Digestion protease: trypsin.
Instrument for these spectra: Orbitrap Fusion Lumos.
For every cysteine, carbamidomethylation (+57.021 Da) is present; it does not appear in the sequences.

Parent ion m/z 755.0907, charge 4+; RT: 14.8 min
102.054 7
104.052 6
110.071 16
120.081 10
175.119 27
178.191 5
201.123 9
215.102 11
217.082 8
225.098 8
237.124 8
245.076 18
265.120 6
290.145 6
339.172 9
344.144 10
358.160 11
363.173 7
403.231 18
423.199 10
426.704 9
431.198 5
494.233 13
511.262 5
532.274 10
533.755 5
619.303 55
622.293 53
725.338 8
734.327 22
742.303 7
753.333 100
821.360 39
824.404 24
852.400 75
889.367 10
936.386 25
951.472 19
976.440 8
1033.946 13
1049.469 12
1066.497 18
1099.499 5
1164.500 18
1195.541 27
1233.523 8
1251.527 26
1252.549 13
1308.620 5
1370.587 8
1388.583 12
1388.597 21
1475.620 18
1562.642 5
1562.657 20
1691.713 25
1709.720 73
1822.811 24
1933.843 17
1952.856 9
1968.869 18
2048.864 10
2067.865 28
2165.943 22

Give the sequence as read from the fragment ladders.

The precursor has m/z 755.0907 and charge 4+, which gives a neutral mass of 3016.334 Da.

y series, read from the C-terminus, beginning at water plus a proton (19.018):
y1 175.119: +156.101 = R
y2 290.145: +115.026 = D
y3 403.231: +113.086 = L/I
y4 532.274: +129.043 = E
y5 619.303: +87.029 = S
y6 734.327: +115.024 = D
y7 821.360: +87.033 = S
y8 936.386: +115.026 = D
y9 1049.469: +113.083 = L/I
y10 1164.500: +115.031 = D
y11 1251.527: +87.027 = S
y12 1388.597: +137.070 = H
y13 1475.620: +87.023 = S
y14 1562.657: +87.037 = S
y15 1709.720: +147.063 = F
y16 1822.811: +113.091 = L/I
y(n) 2165.943: +343.132 = unidentified residues
Remaining mass between the last y ion and MH+: 851.40 = unidentified residues

Series: b; read from: N-terminus; start: a proton (1.007):
b(n) 423.199: +422.192 = unidentified residues
b(n) 494.233: +71.034 = A
b(n) 622.293: +128.060 = Q
b(n) 753.333: +131.040 = M
b(n) 852.400: +99.067 = V
b(n) 951.472: +99.072 = V
b(n) 1066.497: +115.025 = D
b(n) 1195.541: +129.044 = E
b(n) 1308.620: +113.079 = L/I
b(n) 1968.869: +660.249 = unidentified residues

That gives <gap 422.192>AQMVVDELFSSHSDLDSDSELDR; these steps do not settle the rest. Read L as L or I.

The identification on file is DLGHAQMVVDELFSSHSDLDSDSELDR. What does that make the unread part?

- DLGH: calculated 422.191, observed 422.192
Total: 3016.336 Da calculated, 3016.334 Da from the precursor.

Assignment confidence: firm
Fragment annotation:
b(7) 753.333
b(8) 852.400
y(15) 1709.720
y(5) 619.303
b(6) 622.293
y(7) 821.360
b(11) 1195.541
y(1) 175.119
y(11) 1251.527
y(15)-H2O 1691.713
y(8) 936.386
a(8) 824.404
y(16) 1822.811
y(19) 2165.943
y(6) 734.327
y(12) 1388.597
y(14) 1562.657
b(9) 951.472
y(10) 1164.500
y(3) 403.231
b(10) 1066.497
y(13) 1475.620
DE internal 245.076
b(18) 1968.869
y(17)-H2O 1933.843
H immonium 110.071
b(5) 494.233
y(18)^2 1033.946
y(9) 1049.469
DEL internal 358.160
VD internal 215.102
F immonium 120.081
b(4) 423.199
VDE internal 344.144
y(18)-H2O 2048.864
y(4) 532.274
a(2) 201.123
b(8)^2 426.704
y(11)-H2O 1233.523
y(17)^2 976.440
SH internal 225.098
a(7) 725.338
y(12)-H2O 1370.587
SE internal 217.082
E immonium 102.054
y(2) 290.145
M immonium 104.052
b(12) 1308.620
b(10)^2 533.755